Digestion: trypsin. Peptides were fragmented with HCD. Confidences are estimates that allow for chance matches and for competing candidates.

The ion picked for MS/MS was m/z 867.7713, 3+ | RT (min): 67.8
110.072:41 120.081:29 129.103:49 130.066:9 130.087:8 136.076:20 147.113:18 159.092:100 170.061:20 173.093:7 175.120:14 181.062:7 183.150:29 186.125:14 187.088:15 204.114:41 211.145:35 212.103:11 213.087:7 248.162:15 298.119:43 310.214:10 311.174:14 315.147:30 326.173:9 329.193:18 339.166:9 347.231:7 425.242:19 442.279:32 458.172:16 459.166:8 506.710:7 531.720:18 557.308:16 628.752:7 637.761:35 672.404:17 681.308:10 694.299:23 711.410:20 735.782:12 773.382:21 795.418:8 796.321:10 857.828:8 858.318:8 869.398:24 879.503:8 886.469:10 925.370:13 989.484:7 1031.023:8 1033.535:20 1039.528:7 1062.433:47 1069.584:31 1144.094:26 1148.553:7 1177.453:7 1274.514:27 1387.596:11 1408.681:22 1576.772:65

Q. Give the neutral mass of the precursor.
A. Take the m/z, subtract 1.00728, multiply what remains by 3, and you get 2600.292 Da.

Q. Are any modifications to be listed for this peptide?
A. No, nothing to report.

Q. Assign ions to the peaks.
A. y1 +R 175.120 | y3 +PG 329.193 | y4 +L 442.279 | y5 +D 557.308 | y7 +TD 773.382 | y8 +L 886.469 | y9 +F 1033.535 | y10 +D 1148.553 | y12 +PY 1408.681 | y14 +PA 1576.772 | y18 2+ 989.484 | y21 2+ +PLV 1144.094 | b2 +WQ 315.147 | b2-NH3 298.119 | int. PLV 310.214 | int. DLP 326.173 | int. PLVD 425.242 | Imm-F 120.081 | Imm-Y 136.076 | Imm-W 159.092

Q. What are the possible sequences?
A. WQPLVDTGKPAPYDFLTDDLPGR [99%]

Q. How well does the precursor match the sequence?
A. The m/z should be 867.7710 in theory, so the error is +0.4 ppm.

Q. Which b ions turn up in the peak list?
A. b2.